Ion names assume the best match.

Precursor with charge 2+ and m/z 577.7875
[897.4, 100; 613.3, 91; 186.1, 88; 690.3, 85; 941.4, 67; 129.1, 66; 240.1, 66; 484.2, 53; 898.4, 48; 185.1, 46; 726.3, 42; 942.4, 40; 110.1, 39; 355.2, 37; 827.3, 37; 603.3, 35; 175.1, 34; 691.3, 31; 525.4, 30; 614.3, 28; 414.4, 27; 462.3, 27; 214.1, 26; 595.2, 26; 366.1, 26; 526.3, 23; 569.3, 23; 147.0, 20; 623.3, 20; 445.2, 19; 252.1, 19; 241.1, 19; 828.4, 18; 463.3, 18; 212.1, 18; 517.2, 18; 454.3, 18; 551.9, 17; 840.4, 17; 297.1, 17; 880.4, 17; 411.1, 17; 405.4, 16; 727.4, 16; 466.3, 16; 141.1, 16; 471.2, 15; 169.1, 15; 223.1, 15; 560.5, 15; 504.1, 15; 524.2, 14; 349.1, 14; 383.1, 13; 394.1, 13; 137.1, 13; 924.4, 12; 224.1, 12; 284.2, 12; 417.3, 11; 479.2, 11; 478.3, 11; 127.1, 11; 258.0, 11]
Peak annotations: 185.1 (y1+ +R(+10.01)), 284.2 (y2+ +V), 355.2 (y3+ +A), 484.2 (y4+ +E), 613.3 (y5+ +E), 726.3 (y6+ +I), 840.4 (y7+ +N), 897.4 (y8+ +G), 258.0 (b2+ +EQ), 595.2 (y5-H2O+), 880.4 (y8-NH3+), 240.1 (b2-H2O+), 297.1 (b3-H2O+), 411.1 (b4-H2O+), 524.2 (b5-H2O+), 614.3 (y5+ isotope), 727.4 (y6+ isotope), 898.4 (y8+ isotope)
Proposed peptide: EQGNIEEAVR(+10.01)
Probability correct: 0.99
Close rivals: none found
PTMs: a heavy SILAC label on R10
Molecular formula: C40[13C]6H77N11[15N]4O19
Mass error: +0.1 ppm
Intensity explained: 36%
Backbone bonds with an ion: 8 of 9
Protein: UDP-N-acetylglucosamine--peptide N-acetylglucosaminyltransferase 110 kDa subunit (OGT, O15294)
Position in protein: 339-348
Precursor neutral mass: 1153.560 Da
Order not shown by the fragments: E1-Q2

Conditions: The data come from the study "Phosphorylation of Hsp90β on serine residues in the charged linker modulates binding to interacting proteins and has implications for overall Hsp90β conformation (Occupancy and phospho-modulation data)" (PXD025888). Species sampled: Homo sapiens. Acquisition was done on Orbitrap Fusion. Low-resolution MS/MS; allow 0.5 m/z on fragment masses.